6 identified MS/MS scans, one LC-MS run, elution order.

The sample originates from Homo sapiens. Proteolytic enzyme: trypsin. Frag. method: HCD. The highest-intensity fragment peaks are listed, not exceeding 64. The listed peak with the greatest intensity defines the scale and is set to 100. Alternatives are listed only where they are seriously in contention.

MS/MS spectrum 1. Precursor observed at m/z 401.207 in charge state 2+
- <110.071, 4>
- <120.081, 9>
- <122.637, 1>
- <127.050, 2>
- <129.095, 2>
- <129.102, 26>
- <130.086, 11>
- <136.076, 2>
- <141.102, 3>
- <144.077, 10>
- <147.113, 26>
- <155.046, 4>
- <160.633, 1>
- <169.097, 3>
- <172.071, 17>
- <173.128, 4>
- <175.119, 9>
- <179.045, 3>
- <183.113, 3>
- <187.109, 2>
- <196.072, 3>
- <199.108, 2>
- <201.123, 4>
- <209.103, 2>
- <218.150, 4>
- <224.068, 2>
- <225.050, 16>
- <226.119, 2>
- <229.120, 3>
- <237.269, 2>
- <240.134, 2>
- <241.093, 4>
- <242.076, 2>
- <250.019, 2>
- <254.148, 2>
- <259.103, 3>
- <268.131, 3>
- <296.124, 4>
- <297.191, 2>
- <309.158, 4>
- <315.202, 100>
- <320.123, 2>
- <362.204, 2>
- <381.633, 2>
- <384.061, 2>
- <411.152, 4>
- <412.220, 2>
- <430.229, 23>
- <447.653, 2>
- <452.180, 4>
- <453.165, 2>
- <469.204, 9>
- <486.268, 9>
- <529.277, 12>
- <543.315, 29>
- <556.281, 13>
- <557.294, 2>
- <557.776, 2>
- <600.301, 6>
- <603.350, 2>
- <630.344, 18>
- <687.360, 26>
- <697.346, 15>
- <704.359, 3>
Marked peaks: y1-H2O at 129.10; y1-NH3 at 130.09; int PA-CO at 141.10; a2 at 144.08; y1 at 147.11; b2-NH3 at 155.05; int PA at 169.10; b2 at 172.07; y2-NH3 at 201.12; y2 at 218.15; int LD at 229.12; b3-H2O at 241.09; b3-NH3 at 242.08; b3 at 259.10; y3-H2O at 297.19; y3 at 315.20; y4-H2O at 412.22; y4 at 430.23; b5-H2O at 469.20; y5 at 543.32; y6 at 630.34; y7 at 687.36
First choice: NGSLDPAK (confidence 99%)

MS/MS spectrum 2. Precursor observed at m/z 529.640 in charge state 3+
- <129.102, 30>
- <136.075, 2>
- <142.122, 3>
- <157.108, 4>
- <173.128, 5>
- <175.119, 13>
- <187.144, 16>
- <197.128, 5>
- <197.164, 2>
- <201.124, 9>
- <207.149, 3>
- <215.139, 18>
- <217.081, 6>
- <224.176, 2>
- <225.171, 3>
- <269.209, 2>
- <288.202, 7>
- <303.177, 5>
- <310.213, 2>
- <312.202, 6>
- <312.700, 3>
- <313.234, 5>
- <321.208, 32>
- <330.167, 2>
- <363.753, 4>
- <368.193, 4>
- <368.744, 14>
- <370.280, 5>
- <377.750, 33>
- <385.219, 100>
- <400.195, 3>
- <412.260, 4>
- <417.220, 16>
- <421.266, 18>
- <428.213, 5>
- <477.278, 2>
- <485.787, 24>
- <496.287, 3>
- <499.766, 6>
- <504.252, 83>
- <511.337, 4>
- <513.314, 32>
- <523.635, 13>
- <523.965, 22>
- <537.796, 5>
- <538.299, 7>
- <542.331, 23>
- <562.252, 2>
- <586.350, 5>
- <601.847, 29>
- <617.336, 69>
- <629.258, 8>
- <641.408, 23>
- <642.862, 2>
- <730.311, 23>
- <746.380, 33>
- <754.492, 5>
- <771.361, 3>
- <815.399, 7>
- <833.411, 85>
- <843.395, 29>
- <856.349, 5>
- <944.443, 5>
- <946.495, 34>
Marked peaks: y1-H2O at 157.11; int LS-CO at 173.13; y1 at 175.12; int LS at 201.12; int SE at 217.08; y2 at 303.18; b5-H2O²⁺ at 312.20; b5²⁺ at 321.21; int LSE at 330.17; b3-NH3 at 368.19; b6-H2O²⁺ at 368.74; int KKL at 370.28; b6²⁺ at 377.75; b3 at 385.22; y3-NH3 at 400.20; b7-H2O²⁺ at 412.26; y3 at 417.22; b7²⁺ at 421.27; b8-NH3²⁺ at 477.28; b8²⁺ at 485.79; b4-NH3 at 496.29; y4 at 504.25; b4 at 513.31; parent-H2O³⁺ at 523.64; parent-NH3³⁺ at 523.97; y9²⁺ at 537.80; b9²⁺ at 542.33; y10²⁺ at 601.85; y5 at 617.34; b5 at 641.41; b11²⁺ at 642.86; y6 at 746.38; b6 at 754.49; y7-H2O at 815.40; y7 at 833.41; y8 at 946.50
First choice: RLDKKLSELSNQR (confidence 90%)

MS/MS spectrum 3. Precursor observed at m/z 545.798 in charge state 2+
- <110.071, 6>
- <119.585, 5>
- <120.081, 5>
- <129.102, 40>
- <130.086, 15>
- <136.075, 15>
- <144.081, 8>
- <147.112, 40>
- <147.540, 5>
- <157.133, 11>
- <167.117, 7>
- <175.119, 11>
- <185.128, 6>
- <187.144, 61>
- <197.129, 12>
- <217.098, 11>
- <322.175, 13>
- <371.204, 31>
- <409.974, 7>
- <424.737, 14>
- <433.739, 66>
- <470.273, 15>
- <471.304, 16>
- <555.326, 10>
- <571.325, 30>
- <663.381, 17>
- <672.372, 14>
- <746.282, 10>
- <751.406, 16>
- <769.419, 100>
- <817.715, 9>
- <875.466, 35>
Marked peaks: imm(H) at 110.07; y1-H2O at 129.10; y1-NH3 at 130.09; y1 at 147.11; a2 at 197.13; b3 at 322.18; y3 at 371.20; y8-H2O²⁺ at 424.74; y8²⁺ at 433.74; y4 at 470.27; y5 at 571.33; y6 at 672.37; y7-H2O at 751.41; y7 at 769.42
First choice: (pyro)-QLPPTTVSHK (confidence 99%)

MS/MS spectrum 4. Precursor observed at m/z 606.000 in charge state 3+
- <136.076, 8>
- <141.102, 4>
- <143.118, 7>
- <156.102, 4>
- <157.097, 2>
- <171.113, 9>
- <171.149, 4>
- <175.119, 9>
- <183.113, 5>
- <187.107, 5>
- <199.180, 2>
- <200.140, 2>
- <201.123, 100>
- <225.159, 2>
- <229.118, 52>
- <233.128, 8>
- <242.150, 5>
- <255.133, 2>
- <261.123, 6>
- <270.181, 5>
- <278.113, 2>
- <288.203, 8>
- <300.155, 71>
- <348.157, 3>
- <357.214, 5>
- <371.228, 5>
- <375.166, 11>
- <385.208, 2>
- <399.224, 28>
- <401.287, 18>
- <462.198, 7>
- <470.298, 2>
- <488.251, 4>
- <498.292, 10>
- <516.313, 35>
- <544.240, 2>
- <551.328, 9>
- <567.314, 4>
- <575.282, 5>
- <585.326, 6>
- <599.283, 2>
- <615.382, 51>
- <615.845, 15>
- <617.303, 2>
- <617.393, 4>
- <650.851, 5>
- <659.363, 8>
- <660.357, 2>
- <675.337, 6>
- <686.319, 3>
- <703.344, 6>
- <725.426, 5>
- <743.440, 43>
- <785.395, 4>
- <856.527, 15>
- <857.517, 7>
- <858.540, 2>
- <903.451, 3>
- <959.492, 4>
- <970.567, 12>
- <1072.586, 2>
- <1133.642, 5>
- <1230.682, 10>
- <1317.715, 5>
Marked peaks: imm(Y) at 136.08; int AV-CO at 143.12; int AV at 171.11; y1 at 175.12; int VS at 187.11; a2 at 201.12; b2 at 229.12; int PY-CO at 233.13; int LQ at 242.15; int PY at 261.12; int AVV at 270.18; int YN at 278.11; y2 at 288.20; b3 at 300.16; int SPY at 348.16; int AVVS at 357.21; a4 at 371.23; int PYN at 375.17; b4 at 399.22; y3 at 401.29; int SPYN at 462.20; a5 at 470.30; int PYNL at 488.25; b5 at 498.29; y4 at 516.31; y9²⁺ at 567.31; b6 at 585.33; y5 at 615.38; y10²⁺ at 615.85; y11-NH3²⁺ at 650.85; y11²⁺ at 659.36; y6-H2O at 725.43; y6 at 743.44; y7 at 856.53; b9 at 959.49; y8 at 970.57; y10 at 1230.68; y11 at 1317.72
First choice: DIAVVSPYNLQVDLLR picked at isotope +1 (confidence 90%)

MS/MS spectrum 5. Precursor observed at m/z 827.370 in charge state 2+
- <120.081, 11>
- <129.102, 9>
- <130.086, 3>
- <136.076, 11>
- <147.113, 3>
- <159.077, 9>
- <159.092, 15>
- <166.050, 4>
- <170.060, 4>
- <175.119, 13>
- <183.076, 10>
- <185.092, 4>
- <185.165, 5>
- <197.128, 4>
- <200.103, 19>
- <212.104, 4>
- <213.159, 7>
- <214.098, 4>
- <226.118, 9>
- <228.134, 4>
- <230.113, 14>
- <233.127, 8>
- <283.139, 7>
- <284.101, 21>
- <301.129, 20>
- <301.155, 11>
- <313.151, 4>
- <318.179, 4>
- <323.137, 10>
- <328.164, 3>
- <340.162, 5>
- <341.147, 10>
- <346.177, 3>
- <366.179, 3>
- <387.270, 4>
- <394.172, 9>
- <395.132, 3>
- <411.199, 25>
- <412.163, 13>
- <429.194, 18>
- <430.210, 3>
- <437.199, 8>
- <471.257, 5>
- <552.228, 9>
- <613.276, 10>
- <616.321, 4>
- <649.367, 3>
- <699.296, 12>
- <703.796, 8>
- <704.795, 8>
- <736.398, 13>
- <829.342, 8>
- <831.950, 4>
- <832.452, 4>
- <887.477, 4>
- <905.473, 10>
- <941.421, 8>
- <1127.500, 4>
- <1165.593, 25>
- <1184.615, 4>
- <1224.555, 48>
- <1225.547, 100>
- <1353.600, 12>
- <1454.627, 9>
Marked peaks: imm(F) at 120.08; imm(W) at 159.09; y1 at 175.12; b2-NH3 at 284.10; b2 at 301.13; int NQP at 340.16; b3-NH3 at 412.16; y3 at 437.20; y4 at 552.23; y5 at 699.30; y7 at 941.42; y8 at 1127.50; y9 at 1224.56
First choice: WNQPWLEFDMMR picked at isotope +1 (confidence 90%)

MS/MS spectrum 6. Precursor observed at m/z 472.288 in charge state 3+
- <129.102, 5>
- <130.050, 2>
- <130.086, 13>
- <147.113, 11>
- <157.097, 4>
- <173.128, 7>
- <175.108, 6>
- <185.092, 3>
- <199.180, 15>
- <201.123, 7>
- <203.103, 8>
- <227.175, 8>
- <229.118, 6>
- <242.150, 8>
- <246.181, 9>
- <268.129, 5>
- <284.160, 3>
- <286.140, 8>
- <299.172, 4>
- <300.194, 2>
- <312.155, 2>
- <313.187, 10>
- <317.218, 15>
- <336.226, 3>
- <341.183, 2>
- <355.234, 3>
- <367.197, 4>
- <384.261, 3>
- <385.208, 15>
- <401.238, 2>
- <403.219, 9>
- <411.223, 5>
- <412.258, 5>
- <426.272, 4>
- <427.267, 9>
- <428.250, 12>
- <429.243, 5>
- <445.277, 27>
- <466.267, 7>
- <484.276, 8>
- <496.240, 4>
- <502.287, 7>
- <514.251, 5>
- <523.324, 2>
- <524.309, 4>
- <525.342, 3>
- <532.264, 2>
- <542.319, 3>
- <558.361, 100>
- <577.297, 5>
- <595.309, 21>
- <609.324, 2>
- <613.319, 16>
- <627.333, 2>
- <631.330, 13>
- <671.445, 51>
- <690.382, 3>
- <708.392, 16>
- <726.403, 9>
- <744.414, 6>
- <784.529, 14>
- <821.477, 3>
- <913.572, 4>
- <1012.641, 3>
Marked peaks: y1-H2O at 129.10; y1-NH3 at 130.09; y1 at 147.11; int TV-CO at 173.13; a2 at 175.11; b2-H2O at 185.09; int II-CO at 199.18; int TV at 201.12; b2 at 203.10; int II at 227.18; int VE at 229.12; int LQ at 242.15; y2 at 246.18; b3-H2O at 286.14; int QAV at 299.17; y3-NH3 at 300.19; int LQA at 313.19; y3 at 317.22; y6²⁺ at 336.23; int ILQ at 355.23; b4-H2O at 385.21; int TTVV at 401.24; b4 at 403.22; int LQAV at 412.26; int ILQA at 426.27; y4-H2O at 427.27; y4-NH3 at 428.25; y4 at 445.28; b5-H2O at 484.28; b5 at 502.29; y5 at 558.36; b6-H2O at 613.32; b6 at 631.33; y6 at 671.45; b7-H2O at 726.40; b7 at 744.41; y7 at 784.53; y8 at 913.57; y9 at 1012.64
First choice: TTTVVEIILQAVK (confidence 99%)